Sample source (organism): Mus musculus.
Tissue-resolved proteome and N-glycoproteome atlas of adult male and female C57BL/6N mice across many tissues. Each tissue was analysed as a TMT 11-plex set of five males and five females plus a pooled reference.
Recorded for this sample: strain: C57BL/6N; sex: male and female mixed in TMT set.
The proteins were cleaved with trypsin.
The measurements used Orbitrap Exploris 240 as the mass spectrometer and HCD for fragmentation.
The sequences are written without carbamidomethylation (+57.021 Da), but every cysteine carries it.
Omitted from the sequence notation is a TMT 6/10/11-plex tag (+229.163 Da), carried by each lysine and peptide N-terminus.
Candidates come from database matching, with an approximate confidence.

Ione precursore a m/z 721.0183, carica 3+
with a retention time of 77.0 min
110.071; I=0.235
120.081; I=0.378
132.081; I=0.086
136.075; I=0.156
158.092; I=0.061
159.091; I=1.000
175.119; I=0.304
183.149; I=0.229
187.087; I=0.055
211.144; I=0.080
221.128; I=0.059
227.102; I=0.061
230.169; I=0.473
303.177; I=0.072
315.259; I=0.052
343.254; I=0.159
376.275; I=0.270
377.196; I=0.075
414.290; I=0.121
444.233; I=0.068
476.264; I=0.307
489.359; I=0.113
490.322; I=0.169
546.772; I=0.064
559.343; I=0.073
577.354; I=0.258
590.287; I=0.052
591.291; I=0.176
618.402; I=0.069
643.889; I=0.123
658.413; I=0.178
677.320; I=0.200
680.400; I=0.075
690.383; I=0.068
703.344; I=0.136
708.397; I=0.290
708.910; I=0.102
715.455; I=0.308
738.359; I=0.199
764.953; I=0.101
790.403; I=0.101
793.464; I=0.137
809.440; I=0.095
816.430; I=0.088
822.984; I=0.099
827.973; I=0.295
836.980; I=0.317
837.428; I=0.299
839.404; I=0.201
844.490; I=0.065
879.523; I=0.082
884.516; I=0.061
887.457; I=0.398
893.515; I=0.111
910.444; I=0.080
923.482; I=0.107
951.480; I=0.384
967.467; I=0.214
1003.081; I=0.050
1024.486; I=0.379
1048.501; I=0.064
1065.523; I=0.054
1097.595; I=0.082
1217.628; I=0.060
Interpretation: LFSMENWGGATFDVAMR
Estimated confidence: 0.99
Monoisotopic mass: 2160.0335 Da | Precursor error: -0.2 ppm | Intensity explained: 50% | Measured neutral mass: 2160.033 Da | Order taken from the database: E5-N6, A15-M16
Interpreted peaks:
- 120.081: imm F
- 158.092: y1-NH3
- 159.091: imm W
- 175.119: y1
- 230.169: cleaved tag
- 315.259: a1
- 343.254: b1
- 377.196: y3
- 476.264: y4
- 490.322: b2
- 559.343: b3-H2O
- 577.354: b3
- 591.291: y5
- 680.400: a4
- 690.383: b4-H2O
- 708.397: b4
- 738.359: y6
- 839.404: y7
- 910.444: y8
- 923.482: a6
- 951.480: b6
- 967.467: y9
- 1024.486: y10